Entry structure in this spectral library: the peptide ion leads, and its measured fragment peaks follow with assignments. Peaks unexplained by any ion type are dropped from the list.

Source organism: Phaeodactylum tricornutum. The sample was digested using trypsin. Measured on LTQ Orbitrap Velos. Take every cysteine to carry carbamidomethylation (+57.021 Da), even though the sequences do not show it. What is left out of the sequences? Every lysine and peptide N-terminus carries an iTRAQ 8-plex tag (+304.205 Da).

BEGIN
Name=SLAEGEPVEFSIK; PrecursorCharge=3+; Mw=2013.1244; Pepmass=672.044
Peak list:
102.055 (152)[immonium E]  305.210 (273)[whole tag]  326.172 (138)[internal EPV]  451.315 (999)[y1]  564.399 (345)[y2]
651.431 (182)[y3]  705.406 (119)[b4]  798.495 (193)[y4]  891.469 (674)[b6]  927.534 (236)[y5]
END
Confidence in the match: near certain

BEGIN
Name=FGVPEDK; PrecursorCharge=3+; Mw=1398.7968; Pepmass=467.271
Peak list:
129.102 (20)[internal GV-CO]  157.097 (16)[internal GV]  199.107 (223)[internal PE-CO]  227.102 (177)[internal PE]  305.209 (86)[whole tag]
342.129 (89)[internal PED]  387.715 (82)[y4-H2O^2+]  396.722 (556)[y4^2+]  424.282 (40)[a1]  451.315 (235)[y1]
452.277 (197)[b1]  481.304 (33)[a2]  509.299 (999)[b2]  566.342 (442)[y2]  580.372 (343)[a3]
608.367 (629)[b3]  677.375 (67)[y3-H2O]  695.383 (338)[y3]  792.436 (249)[y4]
END
Confidence in the match: near certain

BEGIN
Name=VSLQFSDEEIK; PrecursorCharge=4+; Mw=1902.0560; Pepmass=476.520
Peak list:
102.055 (178)[immonium E]  203.067 (43)[internal SD]  245.077 (97)[internal DE]  259.092 (57)[internal EE]  282.703 (79)[y2^2+]
305.210 (106)[whole tag]  332.105 (64)[internal SDE]  350.135 (43)[internal FSD]  374.120 (57)[internal DEE]  404.278 (273)[b1]
451.316 (999)[y1]  461.152 (46)[internal SDEE]  473.300 (165)[b2-H2O]  479.177 (40)[internal FSDE]  491.311 (241)[b2]
564.399 (275)[y2]  604.395 (145)[b3]  641.335 (40)[y8-H2O^2+]  650.339 (48)[y8^2+]  693.442 (75)[y3]
732.453 (338)[b4]  879.524 (91)[b5]  966.557 (52)[b6]  1081.579 (66)[b7]
END
Confidence in the match: near certain

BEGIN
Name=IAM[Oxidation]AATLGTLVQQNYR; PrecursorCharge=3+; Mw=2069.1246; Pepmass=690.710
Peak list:
175.119 (267)[y1]  305.211 (160)[whole tag]  418.293 (657)[b1]  452.225 (136)[y3]  489.329 (540)[b2]
580.284 (301)[y4]  636.365 (317)[b3]  707.400 (384)[b4]  708.339 (755)[y5]  778.441 (339)[b5]
807.411 (922)[y6]  861.477 (330)[b6-H2O]  879.484 (440)[b6]  920.492 (302)[y7]  1021.541 (243)[y8]
1060.551 (251)[y9-H2O]  1078.563 (999)[y9]  1132.631 (217)[b9-H2O]  1191.650 (167)[y10]  1292.694 (229)[y11]
END
Confidence in the match: near certain